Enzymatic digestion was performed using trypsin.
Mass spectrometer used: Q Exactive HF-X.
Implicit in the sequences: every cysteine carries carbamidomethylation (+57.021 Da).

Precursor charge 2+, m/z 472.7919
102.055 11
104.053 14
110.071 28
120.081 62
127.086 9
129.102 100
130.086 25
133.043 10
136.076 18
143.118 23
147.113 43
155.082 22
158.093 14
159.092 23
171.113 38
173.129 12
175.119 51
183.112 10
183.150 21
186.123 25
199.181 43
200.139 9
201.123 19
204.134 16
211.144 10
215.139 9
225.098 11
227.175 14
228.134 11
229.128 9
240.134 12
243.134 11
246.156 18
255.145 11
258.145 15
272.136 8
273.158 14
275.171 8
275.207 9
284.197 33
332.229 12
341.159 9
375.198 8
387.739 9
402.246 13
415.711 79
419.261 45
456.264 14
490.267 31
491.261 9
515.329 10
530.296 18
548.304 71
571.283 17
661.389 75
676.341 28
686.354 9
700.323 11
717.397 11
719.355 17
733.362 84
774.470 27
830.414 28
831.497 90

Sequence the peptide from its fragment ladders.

In neutral form, the 2+ precursor at m/z 472.7919 has a mass of 943.569 Da.

y ions, from the C-terminus, starting at water plus a proton (19.018):
y1 147.113: +128.095 = K
y2 275.207: +128.094 = K
y3 332.229: +57.022 = G
y4 419.261: +87.032 = S
y5 548.304: +129.043 = E
y6 661.389: +113.085 = L/I
y7 774.470: +113.081 = L/I
y8 831.497: +57.027 = G
MH+ - last y ion: 113.08 = L/I

Beginning at a proton (1.007), read the b ions from the N-terminus:
b2 171.113: +170.106 = a gap, perhaps A + V, or G + L/I
b3 284.197: +113.084 = L/I

Record: peptide LGLIESGKK, matched; mass 943.570 Da, calculated. Telling L from I takes more than these masses.

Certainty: very high
Peak identities:
m/z 102.06: imm. E
m/z 129.10: y_1-H2O
m/z 130.09: y_1-NH3
m/z 143.12: a_2
m/z 147.11: y_1
m/z 171.11: b_2
m/z 255.15: internal SGK-H2O
m/z 273.16: internal SGK
m/z 275.21: y_2
m/z 284.20: b_3
m/z 332.23: y_3
m/z 387.74: y_7^2
m/z 419.26: y_4
m/z 530.30: y_5-H2O
m/z 548.30: y_5
m/z 661.39: y_6
m/z 774.47: y_7
m/z 831.50: y_8